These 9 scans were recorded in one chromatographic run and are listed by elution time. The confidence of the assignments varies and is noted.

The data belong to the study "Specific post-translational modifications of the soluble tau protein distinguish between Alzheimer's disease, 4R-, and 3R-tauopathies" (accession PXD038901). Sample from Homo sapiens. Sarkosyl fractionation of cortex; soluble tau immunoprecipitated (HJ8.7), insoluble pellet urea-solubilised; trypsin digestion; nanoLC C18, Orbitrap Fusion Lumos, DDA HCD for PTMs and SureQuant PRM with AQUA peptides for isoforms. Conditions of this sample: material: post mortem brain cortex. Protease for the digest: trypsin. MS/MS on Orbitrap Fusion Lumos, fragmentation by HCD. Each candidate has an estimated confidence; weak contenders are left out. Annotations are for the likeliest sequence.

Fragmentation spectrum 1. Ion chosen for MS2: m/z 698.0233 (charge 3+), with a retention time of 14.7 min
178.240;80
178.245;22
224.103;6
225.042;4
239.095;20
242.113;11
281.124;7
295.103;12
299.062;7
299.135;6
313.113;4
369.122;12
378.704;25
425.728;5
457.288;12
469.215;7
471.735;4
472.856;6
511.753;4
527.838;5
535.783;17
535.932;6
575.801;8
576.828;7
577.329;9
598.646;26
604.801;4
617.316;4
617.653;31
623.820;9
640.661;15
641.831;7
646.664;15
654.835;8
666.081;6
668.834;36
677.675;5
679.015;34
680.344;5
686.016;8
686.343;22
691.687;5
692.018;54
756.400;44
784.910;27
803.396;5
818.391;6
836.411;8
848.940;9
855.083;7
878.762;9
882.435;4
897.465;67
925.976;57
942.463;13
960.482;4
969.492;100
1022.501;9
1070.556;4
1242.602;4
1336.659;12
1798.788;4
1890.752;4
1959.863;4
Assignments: no assignments
Ranked matches: no peptide assigned

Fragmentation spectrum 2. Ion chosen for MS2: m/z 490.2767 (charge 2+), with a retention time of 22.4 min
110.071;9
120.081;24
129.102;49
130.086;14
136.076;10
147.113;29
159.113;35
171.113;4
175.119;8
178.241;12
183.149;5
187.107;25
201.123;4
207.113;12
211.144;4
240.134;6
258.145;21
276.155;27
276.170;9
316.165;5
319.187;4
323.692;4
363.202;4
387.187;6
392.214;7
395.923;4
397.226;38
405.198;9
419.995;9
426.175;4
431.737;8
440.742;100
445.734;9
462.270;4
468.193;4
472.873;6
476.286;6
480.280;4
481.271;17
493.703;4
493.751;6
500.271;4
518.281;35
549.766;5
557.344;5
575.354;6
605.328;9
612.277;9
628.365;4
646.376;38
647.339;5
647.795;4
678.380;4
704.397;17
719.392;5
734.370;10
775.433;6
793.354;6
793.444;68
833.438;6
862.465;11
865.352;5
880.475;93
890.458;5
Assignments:
  129.102 y1-H2O
  130.086 y1-NH3
  136.076 imm Y
  147.113 y1
  171.113 b2
  258.145 y2-H2O
  276.155 y2
  316.165 b3-H2O
  323.692 y5++
  387.187 y3-H2O
  405.198 y3
  462.270 b4
  481.271 parent-H2O++
  500.271 y4-H2O
  518.281 y4
  557.344 b5-H2O
  575.354 b5
  628.365 y5-H2O
  646.376 y5
  704.397 b6
  833.438 b7
Ranked matches:
1. GIYKLEEK: medium

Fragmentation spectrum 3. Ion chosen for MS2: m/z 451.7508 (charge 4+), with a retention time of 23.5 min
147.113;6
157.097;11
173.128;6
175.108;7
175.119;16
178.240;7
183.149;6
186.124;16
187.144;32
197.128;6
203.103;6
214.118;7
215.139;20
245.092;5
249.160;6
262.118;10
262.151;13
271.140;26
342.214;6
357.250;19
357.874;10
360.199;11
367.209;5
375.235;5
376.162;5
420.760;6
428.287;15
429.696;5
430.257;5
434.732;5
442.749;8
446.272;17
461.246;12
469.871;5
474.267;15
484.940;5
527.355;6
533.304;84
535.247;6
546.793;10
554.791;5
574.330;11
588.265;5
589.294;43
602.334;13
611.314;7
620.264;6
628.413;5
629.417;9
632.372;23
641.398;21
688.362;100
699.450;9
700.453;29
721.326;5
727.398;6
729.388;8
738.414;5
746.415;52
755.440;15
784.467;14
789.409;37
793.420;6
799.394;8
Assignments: no assignments
Ranked matches: no peptide assigned
Seems to contain ions of: GVNVSALSR, 2+, precursor 451.76. Ions: b2 157.097, y1 175.119, y2 262.151, b3 271.140, y3 375.235, y4 446.272, y5 533.304, y6 632.372, y7 746.415

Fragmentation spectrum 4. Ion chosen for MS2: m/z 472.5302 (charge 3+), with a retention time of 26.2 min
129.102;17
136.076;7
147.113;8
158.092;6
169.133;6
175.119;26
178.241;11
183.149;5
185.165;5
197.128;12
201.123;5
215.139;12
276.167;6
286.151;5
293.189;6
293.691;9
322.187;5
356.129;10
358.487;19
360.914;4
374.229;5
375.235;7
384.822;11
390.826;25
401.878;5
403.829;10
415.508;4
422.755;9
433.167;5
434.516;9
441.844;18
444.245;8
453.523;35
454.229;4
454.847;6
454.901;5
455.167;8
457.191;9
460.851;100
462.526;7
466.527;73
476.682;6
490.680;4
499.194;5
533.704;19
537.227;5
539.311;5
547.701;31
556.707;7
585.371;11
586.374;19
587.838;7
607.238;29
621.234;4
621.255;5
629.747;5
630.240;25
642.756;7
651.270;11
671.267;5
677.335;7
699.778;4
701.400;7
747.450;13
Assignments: no assignments
Ranked matches: unassigned

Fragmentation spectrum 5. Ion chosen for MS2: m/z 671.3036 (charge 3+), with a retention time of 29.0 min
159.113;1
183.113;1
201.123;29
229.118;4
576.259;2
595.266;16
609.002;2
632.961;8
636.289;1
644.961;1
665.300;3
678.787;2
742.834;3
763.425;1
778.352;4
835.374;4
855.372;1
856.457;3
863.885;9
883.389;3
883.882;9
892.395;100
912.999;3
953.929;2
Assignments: no assignments
Ranked matches: no confident match

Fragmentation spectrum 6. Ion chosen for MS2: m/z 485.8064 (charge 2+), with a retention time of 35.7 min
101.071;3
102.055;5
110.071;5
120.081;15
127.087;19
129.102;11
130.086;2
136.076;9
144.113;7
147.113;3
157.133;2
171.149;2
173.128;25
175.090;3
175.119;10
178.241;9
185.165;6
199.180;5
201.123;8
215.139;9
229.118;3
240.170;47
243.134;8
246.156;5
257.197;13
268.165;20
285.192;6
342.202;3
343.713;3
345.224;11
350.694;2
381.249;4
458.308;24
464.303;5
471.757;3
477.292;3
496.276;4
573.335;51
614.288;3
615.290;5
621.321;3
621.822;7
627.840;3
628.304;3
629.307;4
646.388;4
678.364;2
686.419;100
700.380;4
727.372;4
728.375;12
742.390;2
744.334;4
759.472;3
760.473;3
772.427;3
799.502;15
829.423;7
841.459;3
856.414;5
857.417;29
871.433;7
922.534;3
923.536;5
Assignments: no assignments
Ranked matches: no reliable match

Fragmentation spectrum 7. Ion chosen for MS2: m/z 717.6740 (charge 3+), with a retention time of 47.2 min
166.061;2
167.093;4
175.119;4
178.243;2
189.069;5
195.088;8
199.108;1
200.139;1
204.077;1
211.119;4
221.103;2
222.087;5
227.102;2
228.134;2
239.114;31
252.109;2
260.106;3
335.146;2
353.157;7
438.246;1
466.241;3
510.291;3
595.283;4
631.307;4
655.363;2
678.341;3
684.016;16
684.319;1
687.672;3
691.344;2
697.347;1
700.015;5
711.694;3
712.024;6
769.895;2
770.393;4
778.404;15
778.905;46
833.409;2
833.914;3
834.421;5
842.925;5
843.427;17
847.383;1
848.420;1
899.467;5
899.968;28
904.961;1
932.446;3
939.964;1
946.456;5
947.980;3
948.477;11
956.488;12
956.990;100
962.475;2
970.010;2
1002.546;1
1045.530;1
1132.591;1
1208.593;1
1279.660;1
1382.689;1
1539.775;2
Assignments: no assignments
Ranked matches: unidentified

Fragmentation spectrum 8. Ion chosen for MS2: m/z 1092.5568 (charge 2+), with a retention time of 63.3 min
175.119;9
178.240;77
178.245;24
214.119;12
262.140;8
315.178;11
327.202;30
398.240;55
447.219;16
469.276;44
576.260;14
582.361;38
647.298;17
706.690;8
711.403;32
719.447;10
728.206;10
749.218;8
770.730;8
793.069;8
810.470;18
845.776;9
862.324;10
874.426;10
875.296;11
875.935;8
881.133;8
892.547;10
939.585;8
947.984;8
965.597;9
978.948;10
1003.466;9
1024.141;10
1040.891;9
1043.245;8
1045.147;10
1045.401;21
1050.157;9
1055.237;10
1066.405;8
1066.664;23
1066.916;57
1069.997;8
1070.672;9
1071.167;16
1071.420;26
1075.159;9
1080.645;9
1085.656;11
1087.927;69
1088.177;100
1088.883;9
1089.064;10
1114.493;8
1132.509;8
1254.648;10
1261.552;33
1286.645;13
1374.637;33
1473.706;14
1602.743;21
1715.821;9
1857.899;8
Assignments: no assignments
Ranked matches: unknown

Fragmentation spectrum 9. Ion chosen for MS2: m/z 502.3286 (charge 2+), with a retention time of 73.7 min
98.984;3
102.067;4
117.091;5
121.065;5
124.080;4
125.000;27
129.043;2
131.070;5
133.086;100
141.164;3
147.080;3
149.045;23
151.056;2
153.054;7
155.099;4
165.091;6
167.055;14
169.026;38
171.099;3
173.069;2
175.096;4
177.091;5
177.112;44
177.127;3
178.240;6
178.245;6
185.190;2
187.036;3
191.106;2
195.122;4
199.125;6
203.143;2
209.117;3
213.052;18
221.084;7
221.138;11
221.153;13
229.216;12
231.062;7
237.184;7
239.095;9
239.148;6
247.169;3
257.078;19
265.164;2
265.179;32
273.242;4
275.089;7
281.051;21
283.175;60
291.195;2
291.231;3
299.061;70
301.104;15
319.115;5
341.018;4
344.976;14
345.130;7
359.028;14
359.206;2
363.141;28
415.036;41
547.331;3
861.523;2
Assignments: no assignments
Ranked matches: unidentified